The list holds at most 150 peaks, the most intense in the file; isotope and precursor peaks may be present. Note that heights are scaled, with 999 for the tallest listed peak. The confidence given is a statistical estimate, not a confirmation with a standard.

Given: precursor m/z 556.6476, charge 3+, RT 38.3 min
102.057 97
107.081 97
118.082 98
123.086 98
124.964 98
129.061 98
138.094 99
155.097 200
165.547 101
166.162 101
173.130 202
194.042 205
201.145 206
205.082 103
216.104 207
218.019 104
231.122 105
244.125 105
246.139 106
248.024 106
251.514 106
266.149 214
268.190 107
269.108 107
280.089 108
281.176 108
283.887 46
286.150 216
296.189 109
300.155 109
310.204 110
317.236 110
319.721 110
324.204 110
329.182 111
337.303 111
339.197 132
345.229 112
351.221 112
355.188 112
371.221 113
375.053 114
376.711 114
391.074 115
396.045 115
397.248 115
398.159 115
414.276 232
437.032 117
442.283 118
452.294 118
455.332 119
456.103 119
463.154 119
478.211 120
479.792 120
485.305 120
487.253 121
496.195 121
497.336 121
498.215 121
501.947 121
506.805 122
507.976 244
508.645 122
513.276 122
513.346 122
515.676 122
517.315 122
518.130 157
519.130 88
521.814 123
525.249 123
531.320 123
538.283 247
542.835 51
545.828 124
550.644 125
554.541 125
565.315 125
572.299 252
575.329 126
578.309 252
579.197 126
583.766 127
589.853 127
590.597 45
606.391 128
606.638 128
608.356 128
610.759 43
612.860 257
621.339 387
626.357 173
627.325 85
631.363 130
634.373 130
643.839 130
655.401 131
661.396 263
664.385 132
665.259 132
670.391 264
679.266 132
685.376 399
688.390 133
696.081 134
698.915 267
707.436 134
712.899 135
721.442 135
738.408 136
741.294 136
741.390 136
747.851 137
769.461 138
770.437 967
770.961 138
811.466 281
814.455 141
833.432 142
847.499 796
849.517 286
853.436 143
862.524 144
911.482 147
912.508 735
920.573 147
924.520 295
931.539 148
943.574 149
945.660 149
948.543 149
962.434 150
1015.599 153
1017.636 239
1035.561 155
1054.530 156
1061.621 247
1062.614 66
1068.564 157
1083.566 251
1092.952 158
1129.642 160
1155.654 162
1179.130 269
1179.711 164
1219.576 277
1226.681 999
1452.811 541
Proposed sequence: GASILATAANLLRHYP
Chance of being right: 0.99
Alternative assignments: -
PTMs: none; Formula: C75H122N22O21; Intensity explained: 24%; Backbone bonds with an ion: 8 of 15; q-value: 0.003; From protein: Transmembrane protein 127 (TMEM127, O75204); Protein's organism: Homo sapiens
Identified fragments:
  216.104 b_3
  329.182 b_4
  414.276 a_5
  442.283 b_5
  550.644 parent-H2O(3+)
  572.299 y_4
  578.309 y_10(2+)
  661.396 y_12-H2O(2+)
  670.391 y_12(2+)
  685.376 b_8
  738.408 b_9-H2O
  770.437 y_14(2+)
  853.436 b_10-NH3
  912.508 y_7
  1155.654 y_10
  1226.681 y_11
  1452.811 y_13

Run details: The sample under study is from Homo sapiens. Sample details: run type: fraction series; strain: IHW09093; material: HLA-homozygous B lymphoblastoid cells; medium: RPMI with 15% fetal bovine serum and sodium pyruvate; extract: HLA-DQ-bound peptides (SPVL3 antibody affinity eluate); fraction: RP-HPLC fraction 27. Peptides analyzed as is, no protease digest. MS used: TripleTOF 5600.